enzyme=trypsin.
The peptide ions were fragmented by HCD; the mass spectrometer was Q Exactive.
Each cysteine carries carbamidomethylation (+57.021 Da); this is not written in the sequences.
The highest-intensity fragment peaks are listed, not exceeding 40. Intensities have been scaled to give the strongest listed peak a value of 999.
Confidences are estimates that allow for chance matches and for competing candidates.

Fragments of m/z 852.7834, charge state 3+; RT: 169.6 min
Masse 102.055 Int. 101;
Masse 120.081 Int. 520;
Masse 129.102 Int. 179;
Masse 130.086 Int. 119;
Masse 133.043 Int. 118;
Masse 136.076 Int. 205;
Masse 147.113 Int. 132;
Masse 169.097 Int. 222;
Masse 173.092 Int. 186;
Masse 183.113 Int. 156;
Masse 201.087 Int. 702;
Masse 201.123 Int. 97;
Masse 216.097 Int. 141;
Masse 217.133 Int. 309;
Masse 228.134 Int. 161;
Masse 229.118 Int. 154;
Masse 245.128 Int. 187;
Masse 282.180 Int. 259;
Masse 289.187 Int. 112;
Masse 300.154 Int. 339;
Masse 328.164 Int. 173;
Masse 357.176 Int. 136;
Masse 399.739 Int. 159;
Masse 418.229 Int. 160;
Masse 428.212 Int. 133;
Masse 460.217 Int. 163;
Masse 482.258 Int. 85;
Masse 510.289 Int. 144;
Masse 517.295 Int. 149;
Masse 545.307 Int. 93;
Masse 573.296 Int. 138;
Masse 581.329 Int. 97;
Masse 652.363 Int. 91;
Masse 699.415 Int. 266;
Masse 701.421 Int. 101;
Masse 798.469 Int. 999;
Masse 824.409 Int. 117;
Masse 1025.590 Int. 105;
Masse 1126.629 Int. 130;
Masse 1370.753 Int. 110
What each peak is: 102.055: imm(E); 120.081: imm(F); 129.102: y1-H2O; 130.086: y1-NH3; 133.043: imm(C(cam)); 147.113: y1; 169.097: int. AP; 173.092: a2; 201.087: b2; 201.123: y2-NH3; 216.097: int. TN; 217.133: int. PF-CO; 228.134: int. NL; 229.118: int. EV; 245.128: int. PF; 282.180: int. LPA; 289.187: y3; 300.154: b3; 357.176: int. EVAG; 399.739: y8^2; 418.229: y4; 428.212: b5; 460.217: int. SVIC; 510.289: int. PALVE; 517.295: y5; 581.329: int. PALVEA; 701.421: y7; 798.469: y8; 824.409: b9-H2O; 1025.590: y10; 1126.629: y11; 1370.753: y13
Peptide candidates:
1) AEVAGVESVICAPFTNLPALVEAAK, very high, 99%
Modified residues: only the fixed ones
Calculated monoisotopic mass: 2555.3305 Da
Precursor error: -0.8 ppm
Explained intensity: 85%
Bonds covered: 12 of 24
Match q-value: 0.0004
Residues the ladder does not order: A1-E2, A4-G5, V6-A12, P13-F14, N16-L17, A19-L20